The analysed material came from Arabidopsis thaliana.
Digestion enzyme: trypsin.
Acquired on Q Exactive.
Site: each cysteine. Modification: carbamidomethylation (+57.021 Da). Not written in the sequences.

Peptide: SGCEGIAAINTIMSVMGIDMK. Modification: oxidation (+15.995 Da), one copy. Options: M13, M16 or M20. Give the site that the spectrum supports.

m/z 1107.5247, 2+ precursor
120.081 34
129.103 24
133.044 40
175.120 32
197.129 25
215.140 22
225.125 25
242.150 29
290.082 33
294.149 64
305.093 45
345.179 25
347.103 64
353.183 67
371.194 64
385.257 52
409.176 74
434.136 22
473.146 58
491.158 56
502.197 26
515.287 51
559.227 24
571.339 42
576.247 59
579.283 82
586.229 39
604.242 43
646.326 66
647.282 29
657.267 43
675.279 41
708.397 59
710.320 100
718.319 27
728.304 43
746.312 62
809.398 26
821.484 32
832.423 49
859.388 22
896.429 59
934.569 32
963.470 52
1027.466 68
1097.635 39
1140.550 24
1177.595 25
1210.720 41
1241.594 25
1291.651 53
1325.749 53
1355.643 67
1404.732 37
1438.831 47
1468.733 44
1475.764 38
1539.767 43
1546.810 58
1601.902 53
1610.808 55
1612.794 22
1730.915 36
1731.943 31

It is on M20, making the peptide SGCEGIAAINTIMSVMGIDM[Oxidation]K. Ion evidence (y2 at 294.149, y3 at 409.176 and y5 at 579.283) fits M20, not M16. Ion evidence (y3 at 409.176, y5 at 579.283 and y6 at 710.320) fits M20, not M13.

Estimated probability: 0.99
Explained peaks: y6 = 710.320; y5 = 579.283; y3 = 409.176; y9 = 1027.466; y12 = 1355.643; y6-64 = 646.326; int. GCE = 347.103; y2 = 294.149; int. EGIA = 371.194; b8 = 746.312; y8 = 896.429; a6 = 576.247; y15-64 = 1546.810; b5-18 = 473.146; b5 = 491.158; y15 = 1610.808; y12-64 = 1291.651; y9-64 = 963.470; y5-64 = 515.287; y8-64 = 832.423; b3 = 305.093; y13 = 1468.733; y14 = 1539.767; b7-18 = 657.267; b8-18 = 728.304; b6 = 604.242; b7 = 675.279; immonium C(cam) = 133.044; b6-18 = 586.229; y14-64 = 1475.764; y13-64 = 1404.732; int. CE = 290.082; a7 = 647.282; int. GIA = 242.150; a8 = 718.319; y7 = 809.398; y11 = 1241.594; int. TI-18 = 197.129; y11-64 = 1177.595; y3-64 = 345.179; y10 = 1140.550; y1-18 = 129.103; b4 = 434.136; int. TI = 215.140